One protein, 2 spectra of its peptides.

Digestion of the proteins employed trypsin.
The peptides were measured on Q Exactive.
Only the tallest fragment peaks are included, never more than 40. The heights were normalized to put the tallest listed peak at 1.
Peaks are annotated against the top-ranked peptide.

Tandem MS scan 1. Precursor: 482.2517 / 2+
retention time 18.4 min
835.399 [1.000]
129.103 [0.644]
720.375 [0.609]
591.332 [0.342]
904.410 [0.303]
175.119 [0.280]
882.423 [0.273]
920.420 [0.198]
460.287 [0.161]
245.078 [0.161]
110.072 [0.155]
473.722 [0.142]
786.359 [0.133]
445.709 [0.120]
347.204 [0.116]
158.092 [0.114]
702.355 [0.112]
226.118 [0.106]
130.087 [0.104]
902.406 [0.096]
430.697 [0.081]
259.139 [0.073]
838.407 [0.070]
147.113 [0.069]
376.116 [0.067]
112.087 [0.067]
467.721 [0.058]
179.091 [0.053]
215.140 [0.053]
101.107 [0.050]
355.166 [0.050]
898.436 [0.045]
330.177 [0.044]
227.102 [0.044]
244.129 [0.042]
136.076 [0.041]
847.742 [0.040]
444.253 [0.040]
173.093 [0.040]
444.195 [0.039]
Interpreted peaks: 175.119 [y1 +R]; 347.204 [y3 +AT]; 460.287 [y4 +I]; 591.332 [y5 +M]; 720.375 [y6 +E]; 835.399 [y7 +D]; 244.129 [b2 +KD]; 158.092 [y1-NH3]; 259.139 [y2-NH3]; 330.177 [y3-NH3]; 702.355 [y6-H2O]; 226.118 [b2-H2O]; 227.102 [b2-NH3]; 101.107 [a1]; 173.093 [int AT]; 245.078 [int DE]; 376.116 [int DEM]; 112.087 [imm R-NH3]
Hits:
- KDEMIATR - 99%

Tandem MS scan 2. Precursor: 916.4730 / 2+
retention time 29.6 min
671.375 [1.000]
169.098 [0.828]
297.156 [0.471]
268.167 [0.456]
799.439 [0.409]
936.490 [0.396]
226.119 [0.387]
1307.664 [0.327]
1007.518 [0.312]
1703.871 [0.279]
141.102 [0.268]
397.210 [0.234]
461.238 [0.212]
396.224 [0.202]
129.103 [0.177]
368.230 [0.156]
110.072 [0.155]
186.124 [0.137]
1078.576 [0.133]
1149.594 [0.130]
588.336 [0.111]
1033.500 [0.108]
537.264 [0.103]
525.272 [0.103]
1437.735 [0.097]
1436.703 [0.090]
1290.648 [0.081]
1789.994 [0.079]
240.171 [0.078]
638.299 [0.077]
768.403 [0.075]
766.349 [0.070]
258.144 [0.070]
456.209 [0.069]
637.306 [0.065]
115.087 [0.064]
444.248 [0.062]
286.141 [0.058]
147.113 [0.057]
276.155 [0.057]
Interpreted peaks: 147.113 [y1 +K]; 276.155 [y2 +E]; 461.238 [y4 +GQ]; 671.375 [y6 +PL]; 799.439 [y8 +GA]; 936.490 [y9 +H]; 1007.518 [y10 +A]; 1078.576 [y11 +A]; 1149.594 [y12 +A]; 1307.664 [y14 +GT]; 1436.703 [y15 +E]; 768.403 [y16++ +V]; 1703.871 [y18 +PA]; 226.119 [b3 +GAP]; 297.156 [b4 +A]; 396.224 [b5 +V]; 525.272 [b6 +E]; 1033.500 [b12]; 129.103 [y1-H2O]; 258.144 [y2-H2O]; 1290.648 [y14-NH3]; 368.230 [a5]; 141.102 [int AP-CO]; 169.098 [int AP]; 268.167 [int PAV]; 286.141 [int VEG]; 397.210 [int PAVE]; 110.072 [imm H]
Hits:
- GAPAVEGTAAAHGAPLGQEK - 99%

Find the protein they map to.
Transketolase (HMPREF9195_01906, A0AA87TEG7, Treponema medium).

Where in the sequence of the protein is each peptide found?
GAPAVEGTAAAHGAPLGQEK (249-268), KDEMIATR (350-357).

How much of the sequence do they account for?
Residues covered: 28; residues in the protein: 662; coverage: 4%.